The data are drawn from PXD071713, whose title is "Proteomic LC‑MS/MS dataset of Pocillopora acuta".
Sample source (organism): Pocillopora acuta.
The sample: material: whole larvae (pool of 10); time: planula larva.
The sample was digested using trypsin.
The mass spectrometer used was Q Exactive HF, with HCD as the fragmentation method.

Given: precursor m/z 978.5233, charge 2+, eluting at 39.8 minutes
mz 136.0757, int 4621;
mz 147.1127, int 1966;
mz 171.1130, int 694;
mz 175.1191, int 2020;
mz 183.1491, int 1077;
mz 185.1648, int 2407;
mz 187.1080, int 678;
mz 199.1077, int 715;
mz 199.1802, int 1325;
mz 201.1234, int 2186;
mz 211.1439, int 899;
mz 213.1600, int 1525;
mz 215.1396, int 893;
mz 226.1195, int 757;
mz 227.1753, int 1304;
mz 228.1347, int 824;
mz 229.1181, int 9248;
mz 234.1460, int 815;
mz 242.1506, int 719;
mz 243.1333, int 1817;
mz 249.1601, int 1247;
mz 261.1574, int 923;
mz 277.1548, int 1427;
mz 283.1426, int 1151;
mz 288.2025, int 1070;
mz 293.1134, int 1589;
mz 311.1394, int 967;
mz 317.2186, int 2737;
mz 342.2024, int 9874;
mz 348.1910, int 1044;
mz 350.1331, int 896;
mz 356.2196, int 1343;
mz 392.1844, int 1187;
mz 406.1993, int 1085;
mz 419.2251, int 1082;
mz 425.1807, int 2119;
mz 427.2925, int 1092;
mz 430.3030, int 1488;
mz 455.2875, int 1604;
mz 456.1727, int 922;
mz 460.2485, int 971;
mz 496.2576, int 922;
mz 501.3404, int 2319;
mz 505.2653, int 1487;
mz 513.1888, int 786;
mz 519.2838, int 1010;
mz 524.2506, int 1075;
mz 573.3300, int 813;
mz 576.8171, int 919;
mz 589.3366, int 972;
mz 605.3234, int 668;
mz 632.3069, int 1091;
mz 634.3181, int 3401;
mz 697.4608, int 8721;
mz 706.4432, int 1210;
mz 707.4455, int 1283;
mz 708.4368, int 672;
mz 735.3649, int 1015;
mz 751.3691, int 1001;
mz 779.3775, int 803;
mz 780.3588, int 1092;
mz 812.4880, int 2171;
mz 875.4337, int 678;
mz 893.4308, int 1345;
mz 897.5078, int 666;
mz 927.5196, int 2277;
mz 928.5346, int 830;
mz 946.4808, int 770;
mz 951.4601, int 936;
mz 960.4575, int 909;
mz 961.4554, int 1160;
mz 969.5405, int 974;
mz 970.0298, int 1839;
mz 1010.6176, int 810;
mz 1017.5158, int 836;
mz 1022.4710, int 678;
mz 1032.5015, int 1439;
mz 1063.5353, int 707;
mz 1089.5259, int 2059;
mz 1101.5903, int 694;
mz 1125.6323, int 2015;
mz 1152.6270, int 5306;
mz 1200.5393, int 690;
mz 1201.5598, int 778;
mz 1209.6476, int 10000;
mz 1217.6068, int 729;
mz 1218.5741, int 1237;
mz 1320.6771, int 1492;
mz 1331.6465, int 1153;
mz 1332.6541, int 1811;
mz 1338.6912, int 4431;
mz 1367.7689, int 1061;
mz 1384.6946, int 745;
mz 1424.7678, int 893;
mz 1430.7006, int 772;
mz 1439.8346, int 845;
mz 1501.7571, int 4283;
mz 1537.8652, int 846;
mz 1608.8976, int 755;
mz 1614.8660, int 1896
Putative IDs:
- VELLYEGPQDDPVALGIK | 0.99
PTMs: none; Calculated monoisotopic mass: 1955.0252 Da; Mass error: +3.5 ppm; Bonds covered: 13 of 17; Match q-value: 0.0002; Order not shown by the fragments: V1-E2, P8-Q9, P12-V13, G16-I17
Ions assigned: 147.1127: y1 +K; 317.2186: y3 +GI; 430.3030: y4 +L; 501.3404: y5 +A; 697.4608: y7 +PV; 812.4880: y8 +D; 927.5196: y9 +D; 1152.6270: y11 +PQ; 576.8171: y11^2; 1209.6476: y12 +G; 605.3234: y12^2; 1338.6912: y13 +E; 1501.7571: y14 +Y; 229.1181: b2 +VE; 342.2024: b3 +L; 455.2875: b4 +L; 519.2838: y10-H2O^2; 1320.6771: y13-H2O; 201.1234: a2; 427.2925: a4; 171.1130: internal VA; 199.1802: internal LL-CO; 215.1396: internal EL-CO; 226.1195: internal PQ; 227.1753: internal LL; 242.1506: internal ALG; 243.1333: internal EL; 249.1601: internal LY-CO; 277.1548: internal LY; 283.1426: internal GPQ; 293.1134: internal YE; 350.1331: internal YEG; 356.2196: internal ELL; 406.1993: internal LYE; 456.1727: internal PQDD; 136.0757: immonium Y
Probably mixed in: YFNVVIEGPAETPFEGGK (2+), giving 261.1574: y3; 311.1394: b2; 425.1807: b3; 524.2506: b4; 634.3181: y6; 735.3649: y7; 1032.5015: y10; 1089.5259: y11; 1331.6465: y13